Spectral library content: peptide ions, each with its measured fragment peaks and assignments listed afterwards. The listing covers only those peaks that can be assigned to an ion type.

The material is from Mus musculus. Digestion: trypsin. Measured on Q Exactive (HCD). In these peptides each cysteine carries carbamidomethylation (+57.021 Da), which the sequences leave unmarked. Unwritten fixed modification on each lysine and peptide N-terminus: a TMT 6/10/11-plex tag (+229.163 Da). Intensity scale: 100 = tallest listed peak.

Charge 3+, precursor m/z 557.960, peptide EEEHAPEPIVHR
102.055 = 8 <imm(E)>
110.072 = 100 <imm(H)>
175.119 = 30 <y1>
230.170 = 27 <tag ion>
311.195 = 9 <y5^2>
331.221 = 8 <a1>
359.214 = 11 <b1>
377.682 = 54 <b4^2>
411.246 = 9 <y3>
460.262 = 8 <a2>
488.256 = 31 <b2>
589.304 = 15 <a3>
617.298 = 73 <b3>
621.383 = 59 <y5>
726.362 = 11 <a4>
754.358 = 15 <b4>
847.480 = 19 <y7>
Probability correct: 99%

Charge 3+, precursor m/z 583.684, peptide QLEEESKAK
102.055 = 6 <imm(E)>
230.170 = 100 <tag ion>
330.234 = 21 <a1>
358.229 = 47 <b1>
376.276 = 22 <y1>
402.789 = 4 <y3^2>
443.319 = 5 <a2>
446.305 = 22 <y4^2>
447.312 = 23 <y2>
471.313 = 17 <b2>
510.826 = 13 <y5^2>
572.361 = 4 <a3>
575.349 = 10 <y6^2>
577.679 = 4 <precursor-H2O^3>
578.010 = 9 <precursor-NH3^3>
600.356 = 18 <b3>
639.868 = 10 <y7^2>
651.869 = 6 <b7^2>
687.388 = 4 <b8^2>
696.409 = 24 <y8^2>
729.397 = 13 <b4>
830.447 = 5 <a5>
858.440 = 12 <b5>
945.475 = 5 <b6>
Probability correct: 99%

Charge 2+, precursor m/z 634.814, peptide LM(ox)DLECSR
102.056 = 4 <imm(E)>
112.087 = 7 <imm(R-NH3)>
133.043 = 7 <imm(C(cam))>
158.093 = 12 <y1-NH3>
175.119 = 21 <y1>
230.170 = 69 <tag ion>
245.125 = 7 <y2-NH3>
262.151 = 6 <y2>
315.260 = 24 <a1>
343.254 = 20 <b1>
405.155 = 9 <y3-NH3>
422.182 = 17 <y3>
426.292 = 7 <b2-CH4SO>
541.319 = 43 <b3-CH4SO>
551.225 = 2 <y4>
602.814 = 100 <precursor-CH4SO^2>
605.316 = 8 <b3>
646.299 = 2 <y5-H2O>
654.403 = 11 <b4-CH4SO>
664.308 = 43 <y5>
718.401 = 2 <b4>
779.336 = 5 <y6>
783.446 = 17 <b5-CH4SO>
847.445 = 3 <b5>
862.373 = 12 <y7-CH4SO>
943.473 = 3 <b6-CH4SO>
Probability correct: 99%

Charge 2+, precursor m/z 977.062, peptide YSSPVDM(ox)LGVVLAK
136.076 = 5 <imm(Y)>
230.170 = 100 <tag ion>
263.069 = 5 <DM(ox) internal>
312.155 = 5 <PVD internal>
365.239 = 23 <a1>
376.276 = 47 <y1>
393.233 = 29 <b1>
447.313 = 27 <y2>
452.271 = 4 <a2>
480.266 = 24 <b2>
539.302 = 17 <a3>
549.285 = 6 <b3-H2O>
560.397 = 21 <y3>
567.298 = 33 <b3>
659.465 = 13 <y4>
763.422 = 5 <b5>
815.557 = 13 <y6>
850.453 = 4 <a6>
878.444 = 33 <b6>
945.066 = 28 <precursor-CH4SO^2>
945.562 = 54 <precursor-CH4SO^2+i>
961.481 = 5 <b7-CH4SO>
1011.678 = 12 <y8-CH4SO>
1012.679 = 13 <y8-CH4SO+i>
Probability correct: 99%

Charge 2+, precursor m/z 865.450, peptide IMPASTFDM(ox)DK
120.081 = 2 <imm(F)>
230.170 = 100 <tag ion>
315.260 = 27 <a1>
343.254 = 42 <b1>
376.276 = 52 <y1>
446.301 = 5 <a2>
474.296 = 20 <b2>
491.303 = 4 <y2>
574.341 = 13 <y3-CH4SO>
638.337 = 2 <y3>
642.385 = 2 <b4>
689.368 = 5 <y4-CH4SO>
830.464 = 2 <b6>
833.450 = 8 <precursor-CH4SO^2>
833.952 = 12 <precursor-CH4SO^2+i>
836.437 = 2 <y5-CH4SO>
937.484 = 2 <y6-CH4SO>
1024.515 = 2 <y7-CH4SO>
1025.518 = 2 <y7-CH4SO+i>
1092.562 = 2 <b8>
1192.606 = 5 <y9-CH4SO>
1193.608 = 6 <y9-CH4SO+i>
1323.650 = 2 <y10-CH4SO>
Probability correct: 99%